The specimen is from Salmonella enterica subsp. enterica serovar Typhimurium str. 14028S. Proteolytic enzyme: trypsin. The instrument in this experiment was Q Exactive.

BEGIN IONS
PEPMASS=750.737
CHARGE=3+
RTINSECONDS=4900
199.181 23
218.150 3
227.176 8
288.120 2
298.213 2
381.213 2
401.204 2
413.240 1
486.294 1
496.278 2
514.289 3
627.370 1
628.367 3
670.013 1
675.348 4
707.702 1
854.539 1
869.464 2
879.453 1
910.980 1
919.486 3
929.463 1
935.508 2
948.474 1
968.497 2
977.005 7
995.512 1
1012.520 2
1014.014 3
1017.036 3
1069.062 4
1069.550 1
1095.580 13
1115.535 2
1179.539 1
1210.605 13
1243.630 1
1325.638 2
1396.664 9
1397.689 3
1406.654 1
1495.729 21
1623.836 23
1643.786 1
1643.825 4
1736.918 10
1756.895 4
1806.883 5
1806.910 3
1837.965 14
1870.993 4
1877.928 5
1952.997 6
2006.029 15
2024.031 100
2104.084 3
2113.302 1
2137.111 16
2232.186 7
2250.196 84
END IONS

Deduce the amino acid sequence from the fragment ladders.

The neutral mass is 2249.189 Da for the 3+ precursor at m/z 750.737.

y ladder (C-terminus first), start = water + proton (19.018):
y2 218.150: +199.132 = a gap that fits A + K (order open)
y3 381.213: +163.063 = Y
y(n) 1095.580: +714.367 = a gap, not read here
y(n) 1210.605: +115.025 = D
y(n) 1325.638: +115.033 = D
y(n) 1396.664: +71.026 = A
y(n) 1495.729: +99.065 = V
y(n) 1623.836: +128.107 = K
y(n) 1736.918: +113.082 = L/I
y(n) 1837.965: +101.047 = T
y(n) 1952.997: +115.032 = D
y(n) 2024.031: +71.034 = A
y(n) 2137.111: +113.080 = L/I
Gap between the last y ion and the whole peptide (MH+): 113.09 = L/I

b series, N-terminal end first, starting from the mass of a proton (1.007):
b2 227.176: +226.169 = perhaps L/I + L/I
b3 298.213: +71.037 = A
b4 413.240: +115.027 = D
b5 514.289: +101.049 = T
b6 627.370: +113.081 = L/I
b8 854.539: +227.169 = a gap that fits K + V (order open)
b(n) 1756.895: +902.356 = a gap, not read here
b(n) 2104.084: +347.189 = a gap, not read here
MH+ minus water minus the last b ion: 128.10 = K

From b 1756.895, y 1095.580 and the neutral mass: 601.27 = a gap, not read here
From b 1756.895, y 381.213 and the neutral mass: 113.10 = L/I
From b 2104.084, y 218.150 and the neutral mass: 71.03 = A

Putting the steps together: LLADTLKVADD[gap 601.27]LYAK. This is not a full sequence. Any L could be I.

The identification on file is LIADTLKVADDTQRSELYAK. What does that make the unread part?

TQRSE accounts for the 601.27 gap (calc. 601.282).
The whole peptide comes to 2249.190 Da, against 2249.189 measured.

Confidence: 0.99
Matched peaks:
m/z 199.181: a2
m/z 218.150: y2
m/z 227.176: b2
m/z 288.120: int. ADT
m/z 298.213: b3
m/z 381.213: y3
m/z 401.204: int. IADT
m/z 413.240: b4
m/z 486.294: a5
m/z 496.278: b5-H2O
m/z 514.289: b5
m/z 627.370: b6
m/z 675.348: y18+++
m/z 854.539: b8
m/z 910.980: y16-NH3++
m/z 919.486: y16++
m/z 935.508: b17++
m/z 968.497: y17-NH3++
m/z 977.005: y17++
m/z 1012.520: y18++
m/z 1017.036: b18++
m/z 1069.062: y19++
m/z 1095.580: y9
m/z 1210.605: y10
m/z 1325.638: y11
m/z 1396.664: y12
m/z 1495.729: y13
m/z 1623.836: y14
m/z 1736.918: y15
m/z 1756.895: b16
m/z 1837.965: y16
m/z 1952.997: y17
m/z 2006.029: y18-H2O
m/z 2024.031: y18
m/z 2104.084: b19
m/z 2137.111: y19
m/z 2250.196: precursor